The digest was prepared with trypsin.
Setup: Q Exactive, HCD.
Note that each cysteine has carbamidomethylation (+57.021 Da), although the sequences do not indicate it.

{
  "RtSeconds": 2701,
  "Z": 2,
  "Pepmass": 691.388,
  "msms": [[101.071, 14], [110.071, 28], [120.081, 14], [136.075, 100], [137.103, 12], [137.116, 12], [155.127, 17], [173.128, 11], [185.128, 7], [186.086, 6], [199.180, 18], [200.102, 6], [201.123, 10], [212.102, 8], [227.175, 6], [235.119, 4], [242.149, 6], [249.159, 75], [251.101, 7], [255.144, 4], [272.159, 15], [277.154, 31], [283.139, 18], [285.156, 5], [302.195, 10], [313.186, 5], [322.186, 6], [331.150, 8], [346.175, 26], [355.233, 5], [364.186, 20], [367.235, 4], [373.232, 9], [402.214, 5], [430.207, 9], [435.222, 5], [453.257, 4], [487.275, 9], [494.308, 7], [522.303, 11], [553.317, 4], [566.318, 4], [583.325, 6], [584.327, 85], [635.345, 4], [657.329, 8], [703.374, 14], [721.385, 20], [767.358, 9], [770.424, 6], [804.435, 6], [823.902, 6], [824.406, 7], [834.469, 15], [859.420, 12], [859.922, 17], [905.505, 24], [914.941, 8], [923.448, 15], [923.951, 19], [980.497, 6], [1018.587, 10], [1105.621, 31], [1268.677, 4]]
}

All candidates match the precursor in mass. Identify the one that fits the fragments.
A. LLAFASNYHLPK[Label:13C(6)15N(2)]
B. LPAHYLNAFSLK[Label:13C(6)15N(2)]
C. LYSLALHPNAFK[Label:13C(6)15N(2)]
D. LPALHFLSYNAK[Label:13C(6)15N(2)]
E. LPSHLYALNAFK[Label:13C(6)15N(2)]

Best fit: C

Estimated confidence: very high
Ions assigned: y1 = 155.127 | y2 = 302.195 | y3 = 373.232 | y4 = 487.275 | y5 = 584.327 | y6 = 721.385 | y7 = 834.469 | y8 = 905.505 | y8++ = 453.257 | y9 = 1018.587 | y10 = 1105.621 | y10++ = 553.317 | y11 = 1268.677 | b2 = 277.154 | b3 = 364.186 | y1-H2O = 137.116 | b3-H2O = 346.175 | a2 = 249.159 | int(SL-CO) = 173.128 | int(LA) = 185.128 | int(NA) = 186.086 | int(SL) = 201.123 | int(PN) = 212.102 | int(HP) = 235.119 | int(YS) = 251.101 | int(SLA) = 272.159 | int(PNA) = 283.139 | int(ALH) = 322.186 | int(PNAF) = 430.207 | int(YSLA) = 435.222 | imm H = 110.071 | imm F = 120.081 | imm Y = 136.075